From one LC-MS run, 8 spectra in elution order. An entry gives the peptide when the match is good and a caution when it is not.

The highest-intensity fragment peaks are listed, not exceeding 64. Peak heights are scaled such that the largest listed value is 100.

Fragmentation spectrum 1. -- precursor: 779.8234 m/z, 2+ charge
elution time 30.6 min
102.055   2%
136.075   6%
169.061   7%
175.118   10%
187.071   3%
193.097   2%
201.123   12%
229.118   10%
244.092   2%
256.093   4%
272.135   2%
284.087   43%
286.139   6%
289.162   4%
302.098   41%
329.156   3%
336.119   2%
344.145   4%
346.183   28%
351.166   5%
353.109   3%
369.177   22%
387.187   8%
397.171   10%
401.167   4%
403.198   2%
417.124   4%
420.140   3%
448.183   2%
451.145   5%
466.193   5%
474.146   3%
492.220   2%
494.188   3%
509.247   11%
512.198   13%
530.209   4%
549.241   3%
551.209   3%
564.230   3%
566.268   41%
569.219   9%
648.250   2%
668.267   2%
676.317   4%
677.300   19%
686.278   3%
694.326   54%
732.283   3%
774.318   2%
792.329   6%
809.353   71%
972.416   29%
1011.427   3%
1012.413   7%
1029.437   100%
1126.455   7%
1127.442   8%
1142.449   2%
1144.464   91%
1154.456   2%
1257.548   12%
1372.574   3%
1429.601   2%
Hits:
- EGDLDGYDQGYGNR, probability 99%
Fragment assignments:
102.055 → a_1
136.075 → imm. Y
169.061 → b_2-H2O
175.118 → y_1
187.071 → b_2
201.123 → internal-DL-CO
229.118 → internal-DL
244.092 → internal-DQ
272.135 → y_2-NH3
284.087 → b_3-H2O
286.139 → internal-GDL
289.162 → y_2
302.098 → b_3
329.156 → y_3-NH3
336.119 → internal-DGY
344.145 → internal-DLD
346.183 → y_3
397.171 → b_4-H2O
401.167 → internal-GDLD
451.145 → internal-DGYD
492.220 → y_4-NH3
509.247 → y_4
512.198 → b_5-H2O
530.209 → b_5
549.241 → y_5-NH3
566.268 → y_5
569.219 → b_6-H2O
677.300 → y_6-NH3
694.326 → y_6
732.283 → b_7-H2O
792.329 → y_7-NH3
809.353 → y_7
972.416 → y_8
1011.427 → y_9-H2O
1012.413 → y_9-NH3
1029.437 → y_9
1126.455 → y_10-H2O
1127.442 → y_10-NH3
1144.464 → y_10
1257.548 → y_11
1372.574 → y_12
1429.601 → y_13

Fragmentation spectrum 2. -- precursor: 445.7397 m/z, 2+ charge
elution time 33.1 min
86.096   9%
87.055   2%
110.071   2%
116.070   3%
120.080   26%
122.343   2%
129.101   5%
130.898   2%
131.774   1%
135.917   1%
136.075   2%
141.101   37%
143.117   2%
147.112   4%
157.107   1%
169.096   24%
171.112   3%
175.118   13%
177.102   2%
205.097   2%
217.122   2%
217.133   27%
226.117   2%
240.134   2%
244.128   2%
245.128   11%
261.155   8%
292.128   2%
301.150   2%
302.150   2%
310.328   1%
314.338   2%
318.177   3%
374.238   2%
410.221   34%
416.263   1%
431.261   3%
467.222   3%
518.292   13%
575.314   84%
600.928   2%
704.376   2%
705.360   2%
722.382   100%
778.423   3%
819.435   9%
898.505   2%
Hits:
- APFGSLE[+14.0157]R, probability 90%
Fragment assignments:
86.096 → imm. L/I
120.080 → imm. F
141.101 → a_2
157.107 → y_1-H2O
169.096 → b_2
175.118 → y_1
177.102 → internal-FG-CO
205.097 → internal-FG
217.133 → internal-PF-CO
245.128 → internal-PF
292.128 → internal-FGS
301.150 → y_2-NH3
302.150 → internal-PFG
318.177 → y_2
410.221 → y_7++
431.261 → y_3
518.292 → y_4
575.314 → y_5
704.376 → y_6-H2O
705.360 → y_6-NH3
722.382 → y_6
819.435 → y_7

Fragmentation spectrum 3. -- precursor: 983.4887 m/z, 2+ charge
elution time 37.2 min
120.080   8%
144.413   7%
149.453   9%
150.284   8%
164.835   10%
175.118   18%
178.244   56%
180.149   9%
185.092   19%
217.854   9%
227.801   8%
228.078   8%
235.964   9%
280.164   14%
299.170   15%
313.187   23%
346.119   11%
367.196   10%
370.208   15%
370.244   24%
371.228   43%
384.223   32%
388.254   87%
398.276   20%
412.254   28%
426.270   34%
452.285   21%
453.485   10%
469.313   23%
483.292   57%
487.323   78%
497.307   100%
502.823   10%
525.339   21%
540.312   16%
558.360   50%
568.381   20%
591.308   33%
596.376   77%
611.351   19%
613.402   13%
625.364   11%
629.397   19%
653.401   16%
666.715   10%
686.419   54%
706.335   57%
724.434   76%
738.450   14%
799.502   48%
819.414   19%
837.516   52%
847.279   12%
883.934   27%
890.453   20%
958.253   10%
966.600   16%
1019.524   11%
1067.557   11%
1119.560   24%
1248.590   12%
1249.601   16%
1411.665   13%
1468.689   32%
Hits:
- ISPSIGYETQAIN[+0.9840]GNSSVK, probability 90%
Fragment assignments:
280.164 → b_3-H2O
367.196 → b_4-H2O
591.308 → y_6
706.335 → y_7
819.414 → y_8
890.453 → y_9
1119.560 → y_11
1411.665 → y_13
1468.689 → y_14

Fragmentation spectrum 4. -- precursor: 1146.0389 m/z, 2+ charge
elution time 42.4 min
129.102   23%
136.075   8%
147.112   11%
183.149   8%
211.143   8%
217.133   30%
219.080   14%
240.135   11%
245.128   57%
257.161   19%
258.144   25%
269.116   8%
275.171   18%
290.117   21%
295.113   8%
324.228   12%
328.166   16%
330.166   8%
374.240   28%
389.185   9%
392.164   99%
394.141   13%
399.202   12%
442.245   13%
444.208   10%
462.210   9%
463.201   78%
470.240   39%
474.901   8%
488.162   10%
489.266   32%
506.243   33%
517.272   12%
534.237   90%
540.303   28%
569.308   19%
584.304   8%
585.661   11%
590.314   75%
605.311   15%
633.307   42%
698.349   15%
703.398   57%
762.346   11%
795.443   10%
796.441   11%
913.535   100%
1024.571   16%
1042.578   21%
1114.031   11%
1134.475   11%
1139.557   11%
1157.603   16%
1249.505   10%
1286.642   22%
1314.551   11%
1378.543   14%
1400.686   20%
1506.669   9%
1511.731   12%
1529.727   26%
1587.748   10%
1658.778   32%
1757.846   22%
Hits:
- PFM[+15.9949]AAVEENEDEPIITDVQK, probability 99%
Fragment assignments:
129.102 → y_1-H2O
147.112 → y_1
183.149 → internal-PI-CO
211.143 → internal-PI
217.133 → a_2
219.080 → internal-M[+15.9949]A
245.128 → b_2
257.161 → y_2-H2O
258.144 → y_2-NH3
275.171 → y_2
290.117 → internal-M[+15.9949]AA
295.113 → internal-FM[+15.9949]
324.228 → internal-PII
328.166 → b_3-CH4SO
330.166 → internal-ITD
374.240 → y_3
389.185 → internal-M[+15.9949]AAV
392.164 → b_3
399.202 → b_4-CH4SO
444.208 → internal-TDVQ
463.201 → b_4
470.240 → b_5-CH4SO
488.162 → internal-ENED
489.266 → y_4
506.243 → a_5
534.237 → b_5
540.303 → internal-PIITD
569.308 → b_6-CH4SO
590.314 → y_5
605.311 → a_6
633.307 → b_6
698.349 → b_7-CH4SO
703.398 → y_6
762.346 → b_7
913.535 → y_8
1024.571 → y_9-H2O
1042.578 → y_9
1134.475 → b_10
1157.603 → y_10
1249.505 → b_11
1286.642 → y_11
1314.551 → b_12-CH4SO
1378.543 → b_12
1400.686 → y_12
1511.731 → y_13-H2O
1529.727 → y_13
1658.778 → y_14
1757.846 → y_15

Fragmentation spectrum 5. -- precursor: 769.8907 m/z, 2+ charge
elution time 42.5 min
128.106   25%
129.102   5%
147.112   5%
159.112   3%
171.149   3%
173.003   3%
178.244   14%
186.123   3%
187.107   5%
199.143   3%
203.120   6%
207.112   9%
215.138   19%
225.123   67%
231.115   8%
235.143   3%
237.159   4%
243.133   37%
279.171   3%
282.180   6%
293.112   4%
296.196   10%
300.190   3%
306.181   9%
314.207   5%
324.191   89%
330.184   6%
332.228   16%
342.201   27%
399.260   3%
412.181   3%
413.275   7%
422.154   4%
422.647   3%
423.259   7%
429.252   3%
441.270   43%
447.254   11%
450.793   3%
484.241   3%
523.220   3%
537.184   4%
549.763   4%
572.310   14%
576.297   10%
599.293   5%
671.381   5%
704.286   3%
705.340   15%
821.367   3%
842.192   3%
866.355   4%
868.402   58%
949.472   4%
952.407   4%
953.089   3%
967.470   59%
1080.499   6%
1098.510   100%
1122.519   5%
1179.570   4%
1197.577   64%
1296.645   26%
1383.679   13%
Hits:
- [+42.0106]-LSVVMVYEEDGKK, probability 90%
Fragment assignments:
128.106 → a_1
129.102 → y_1-H2O
147.112 → y_1
159.112 → internal-SV-CO
171.149 → internal-VV-CO
186.123 → internal-GK
187.107 → internal-SV
199.143 → internal-VV
203.120 → internal-VM-CO
215.138 → a_2
225.123 → b_2-H2O
231.115 → internal-VM
243.133 → b_2
293.112 → internal-YE
314.207 → a_3
324.191 → b_3-H2O
330.184 → internal-VVM
332.228 → y_3
342.201 → b_3
413.275 → a_4
422.154 → internal-YEE
423.259 → b_4-H2O
429.252 → internal-VVMV
441.270 → b_4
447.254 → y_4
484.241 → y_8++
523.220 → internal-MVYE
537.184 → internal-YEED
549.763 → y_9++
572.310 → b_5
576.297 → y_5
599.293 → y_10++
671.381 → b_6
705.340 → y_6
868.402 → y_7
967.470 → y_8
1080.499 → y_9-H2O
1098.510 → y_9
1179.570 → y_10-H2O
1197.577 → y_10
1296.645 → y_11
1383.679 → y_12

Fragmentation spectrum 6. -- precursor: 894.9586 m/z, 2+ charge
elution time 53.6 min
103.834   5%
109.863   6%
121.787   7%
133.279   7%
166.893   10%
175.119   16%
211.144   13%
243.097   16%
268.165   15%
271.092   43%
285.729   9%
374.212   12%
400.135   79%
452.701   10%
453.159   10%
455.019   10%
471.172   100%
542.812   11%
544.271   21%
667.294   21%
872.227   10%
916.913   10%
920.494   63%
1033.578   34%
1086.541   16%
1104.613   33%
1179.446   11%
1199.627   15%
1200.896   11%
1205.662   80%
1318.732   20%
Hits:
- [+26.0157]-DEEAITALGNVYLAQR, probability 80%
Fragment assignments:
175.119 → y_1
243.097 → a_2
271.092 → b_2
374.212 → y_3
400.135 → b_3
453.159 → b_4-H2O
471.172 → b_4
667.294 → b_6-H2O
920.494 → y_8
1033.578 → y_9
1104.613 → y_10
1205.662 → y_11

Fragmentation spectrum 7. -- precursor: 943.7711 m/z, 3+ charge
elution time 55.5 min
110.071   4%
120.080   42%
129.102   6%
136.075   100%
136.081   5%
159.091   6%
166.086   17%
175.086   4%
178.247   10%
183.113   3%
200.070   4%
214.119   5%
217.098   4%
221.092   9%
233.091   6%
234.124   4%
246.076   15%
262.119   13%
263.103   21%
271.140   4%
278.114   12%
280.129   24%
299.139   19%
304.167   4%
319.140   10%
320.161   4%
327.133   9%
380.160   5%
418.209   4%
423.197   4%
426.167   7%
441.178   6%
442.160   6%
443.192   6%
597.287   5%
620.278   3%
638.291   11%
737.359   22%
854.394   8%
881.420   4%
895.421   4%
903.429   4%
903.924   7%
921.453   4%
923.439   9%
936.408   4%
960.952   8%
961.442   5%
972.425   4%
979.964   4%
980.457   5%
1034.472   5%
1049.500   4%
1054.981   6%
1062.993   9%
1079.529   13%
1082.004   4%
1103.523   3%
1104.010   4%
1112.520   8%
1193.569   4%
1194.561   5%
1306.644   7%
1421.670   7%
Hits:
- ADKDAHVWGVNLDGNN[+0.9840]VNFGVYYNF, probability 50%
- ADKDAHVWGVNLDGN[+0.9840]NVNFGVYYNF, probability 45%
These differ only in where the modification sits.
Fragment assignments for the leading candidate:
110.071 → imm. H
120.080 → imm. F
136.075 → imm. Y
159.091 → imm. W
166.086 → y_1
214.119 → internal-VN
262.119 → y_2-H2O
263.103 → y_2-NH3
271.140 → internal-GVN
278.114 → internal-YN
280.129 → y_2
299.139 → internal-YY-CO
304.167 → internal-FGV
319.140 → internal-NFG
320.161 → internal-GVY
327.133 → internal-YY
418.209 → internal-VNFG
423.197 → internal-DAHV
426.167 → y_3-NH3
441.178 → internal-YYN
443.192 → y_3
597.287 → b_11++
620.278 → b_6-H2O
638.291 → b_6
737.359 → b_7
854.394 → b_16++
895.421 → b_17-NH3++
903.924 → b_17++
923.439 → b_8
960.952 → b_18++
980.457 → b_9
1034.472 → b_19++
1062.993 → b_20++
1079.529 → b_10
1103.523 → b_21-H2O++
1104.010 → b_21-NH3++
1112.520 → b_21++
1193.569 → b_11
1306.644 → b_12
1421.670 → b_13

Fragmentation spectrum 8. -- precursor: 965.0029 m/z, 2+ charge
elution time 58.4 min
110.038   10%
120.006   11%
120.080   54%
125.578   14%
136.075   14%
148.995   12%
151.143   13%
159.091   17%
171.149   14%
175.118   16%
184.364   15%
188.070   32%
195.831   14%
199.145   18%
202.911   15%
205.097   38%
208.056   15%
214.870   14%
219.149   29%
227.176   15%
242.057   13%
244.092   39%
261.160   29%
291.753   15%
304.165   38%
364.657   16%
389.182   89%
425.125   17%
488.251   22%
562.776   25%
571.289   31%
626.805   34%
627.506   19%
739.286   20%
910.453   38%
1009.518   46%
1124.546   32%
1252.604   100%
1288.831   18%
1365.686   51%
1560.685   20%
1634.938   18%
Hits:
- VVIKD[-18.0106]EEDVDQILFVW, probability 30%
- VVIKDEED[-18.0106]VDQILFVW, probability 30%
- VVIKDE[-18.0106]EDVDQILFVW, probability 15%
- VVIKDEE[-18.0106]DVDQILFVW, probability 15%
These differ only in where the modification sits.
Fragment assignments for the leading candidate:
120.080 → imm. F
159.091 → imm. W
171.149 → a_2
199.145 → b_2
205.097 → y_1
227.176 → internal-IL
244.092 → internal-DQ
261.160 → internal-LF
304.165 → y_2
562.776 → b_10++
626.805 → b_11++
910.453 → b_8
1009.518 → b_9
1124.546 → b_10
1252.604 → b_11
1365.686 → b_12

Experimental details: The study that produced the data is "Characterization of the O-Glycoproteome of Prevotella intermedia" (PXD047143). The origin of the sample is Prevotella intermedia ATCC 25611 = DSM 20706. Conditions of this sample: strain: ATCC 25611. The proteins had been digested by trypsin. Spectrometer: Orbitrap Fusion Lumos.